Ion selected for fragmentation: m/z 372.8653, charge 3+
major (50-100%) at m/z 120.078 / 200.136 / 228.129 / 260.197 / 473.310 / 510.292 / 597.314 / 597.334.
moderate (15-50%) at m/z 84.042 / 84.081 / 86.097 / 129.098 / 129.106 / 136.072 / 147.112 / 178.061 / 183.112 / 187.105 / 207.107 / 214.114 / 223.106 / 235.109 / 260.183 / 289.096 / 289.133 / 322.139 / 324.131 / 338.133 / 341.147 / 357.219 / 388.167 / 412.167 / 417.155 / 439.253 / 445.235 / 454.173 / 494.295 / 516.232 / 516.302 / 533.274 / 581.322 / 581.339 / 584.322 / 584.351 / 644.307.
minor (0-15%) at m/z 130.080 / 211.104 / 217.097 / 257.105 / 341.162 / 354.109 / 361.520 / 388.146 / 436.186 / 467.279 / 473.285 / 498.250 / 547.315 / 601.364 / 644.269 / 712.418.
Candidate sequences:
- NIC[Carbamidomethyl]QQVNIK	0.99
Chemical formula: C46H81N15O15S | Explained intensity: 31% | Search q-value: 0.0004 | Protein: Eukaryotic translation initiation factor 3 subunit A (EIF3A, Q14152) | Organism: Homo sapiens | Observed mass: 1115.574 Da | Residues whose order the peaks leave open: N1-I2, V6-N7
Fragment matches:
Imm-K-NH3	84.081
Imm-L/I	86.097
y1+	147.112
a2+	200.136
b2-NH3+	211.104
y2+	260.197
y3-NH3+	357.219
b3+	388.167
int C[Carbamidomethyl]QQ	417.155
y7++	445.235
y4+	473.310
b4+	516.232
y5-NH3+	584.351
y5+	601.364

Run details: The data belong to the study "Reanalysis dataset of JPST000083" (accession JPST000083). Organism of origin: Homo sapiens. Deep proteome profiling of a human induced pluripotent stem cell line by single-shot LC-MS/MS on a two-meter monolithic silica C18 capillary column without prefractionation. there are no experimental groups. The sample: strain: 414C2 induced pluripotent stem cell line; material: cells. Digestion of the proteins employed trypsin. Instrument = TripleTOF 5600.